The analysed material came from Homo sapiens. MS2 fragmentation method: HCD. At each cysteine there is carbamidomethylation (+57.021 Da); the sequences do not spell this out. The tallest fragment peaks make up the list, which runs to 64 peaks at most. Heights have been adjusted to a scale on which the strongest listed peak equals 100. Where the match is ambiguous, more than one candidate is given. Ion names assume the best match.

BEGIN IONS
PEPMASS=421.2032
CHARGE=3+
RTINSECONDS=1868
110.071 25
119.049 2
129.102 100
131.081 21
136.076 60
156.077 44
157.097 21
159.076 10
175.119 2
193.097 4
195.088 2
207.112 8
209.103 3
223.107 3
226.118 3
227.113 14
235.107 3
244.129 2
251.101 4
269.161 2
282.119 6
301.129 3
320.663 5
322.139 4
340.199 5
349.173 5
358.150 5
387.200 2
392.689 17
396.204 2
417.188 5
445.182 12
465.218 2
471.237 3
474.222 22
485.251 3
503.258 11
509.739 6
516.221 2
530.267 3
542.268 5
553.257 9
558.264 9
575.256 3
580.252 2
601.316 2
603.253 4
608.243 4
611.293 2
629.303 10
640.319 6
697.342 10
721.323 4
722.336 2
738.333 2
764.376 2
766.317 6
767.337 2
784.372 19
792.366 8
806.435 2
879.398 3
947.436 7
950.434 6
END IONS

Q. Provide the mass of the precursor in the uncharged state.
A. Mass (neutral) 1260.588 Da, computed as (m/z − 1.00728) × 3.

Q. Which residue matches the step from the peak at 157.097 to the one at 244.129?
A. The interval measures 87.032 and matches serine (S), residue mass 87.032.

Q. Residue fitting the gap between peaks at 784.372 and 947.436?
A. Observed 163.064, residue mass 163.063, matched to tyrosine (Y).

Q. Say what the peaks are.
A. 156.077 = y1 +H | 227.113 = y2 +A | 340.199 = y3 +I | 503.258 = y4 +Y | 640.319 = y5 +H | 320.663 = y5++ | 697.342 = y6 +G | 349.173 = y6++ | 784.372 = y7 +S | 392.689 = y7++ | 947.436 = y8 +Y | 474.222 = y8++ | 509.739 = y9++ +A | 553.257 = y10++ +S | 157.097 = b2 +GV | 244.129 = b3 +S | 209.103 = y2-H2O | 485.251 = y4-H2O | 465.218 = y8-H2O++ | 226.118 = b3-H2O | 129.102 = a2 | 131.081 = int. SA-CO | 159.076 = int. SA | 195.088 = int. GH | 207.112 = int. AY-CO | 223.107 = int. YS-CO | 235.107 = int. AY | 251.101 = int. YS | 282.119 = int. SGH | 301.129 = int. HY | 322.139 = int. SAY | 358.150 = int. GHY | 445.182 = int. YSGH | 471.237 = int. GHYI | 110.071 = imm H | 136.076 = imm Y

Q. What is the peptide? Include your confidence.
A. GVSAYSGHYIAH
Reliability: 99%

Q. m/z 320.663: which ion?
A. The signal at m/z 320.663 corresponds to y5++, namely the last 5 residues (HYIAH), charge 2+.